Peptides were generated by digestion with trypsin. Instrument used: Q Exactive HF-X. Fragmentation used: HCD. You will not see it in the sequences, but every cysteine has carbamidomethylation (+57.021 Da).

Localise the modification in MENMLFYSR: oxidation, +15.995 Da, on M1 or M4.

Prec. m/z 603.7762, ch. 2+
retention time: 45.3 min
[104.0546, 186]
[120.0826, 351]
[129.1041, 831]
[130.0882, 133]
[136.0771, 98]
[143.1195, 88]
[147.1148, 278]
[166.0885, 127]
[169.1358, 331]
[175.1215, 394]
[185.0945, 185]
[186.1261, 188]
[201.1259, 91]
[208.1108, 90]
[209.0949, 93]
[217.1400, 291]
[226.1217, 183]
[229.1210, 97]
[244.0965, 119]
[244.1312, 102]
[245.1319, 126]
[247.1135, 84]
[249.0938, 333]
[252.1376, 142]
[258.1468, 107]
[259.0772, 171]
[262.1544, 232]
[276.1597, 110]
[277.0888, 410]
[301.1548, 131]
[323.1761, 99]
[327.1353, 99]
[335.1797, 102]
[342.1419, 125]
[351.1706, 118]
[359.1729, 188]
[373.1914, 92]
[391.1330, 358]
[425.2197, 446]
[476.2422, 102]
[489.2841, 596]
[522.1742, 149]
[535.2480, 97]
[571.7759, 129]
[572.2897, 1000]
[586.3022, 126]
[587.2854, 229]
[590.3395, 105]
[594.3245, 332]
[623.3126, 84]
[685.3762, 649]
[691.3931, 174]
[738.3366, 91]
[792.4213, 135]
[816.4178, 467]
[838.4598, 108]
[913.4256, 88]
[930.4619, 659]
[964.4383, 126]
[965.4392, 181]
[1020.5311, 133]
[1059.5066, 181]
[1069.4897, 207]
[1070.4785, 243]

Fits M1, not M4: b2 at 277.0888, y6 at 816.4178 and y7 at 930.4619. The residue carrying it is M1: M[+15.9949]ENMLFYSR.

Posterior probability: 0.99
Peak labels: 104.0546 -> imm. M; 120.0826 -> imm. F; 136.0771 -> imm. Y; 175.1215 -> y1; 244.0965 -> int(EN); 249.0938 -> a2; 259.0772 -> b2-H2O; 262.1544 -> y2; 277.0888 -> b2; 327.1353 -> b3-CH4SO; 391.1330 -> b3; 425.2197 -> y3; 522.1742 -> b4; 571.7759 -> prec-CH4SO^2; 572.2897 -> y4; 685.3762 -> y5; 816.4178 -> y6; 930.4619 -> y7; 1059.5066 -> y8
Likely co-fragmented peptide: GKDIMAQIMAK (2+), giving 147.1148 -> y1; 186.1261 -> b2; 301.1548 -> b3; 590.3395 -> y5; 792.4213 -> y7; 1020.5311 -> y9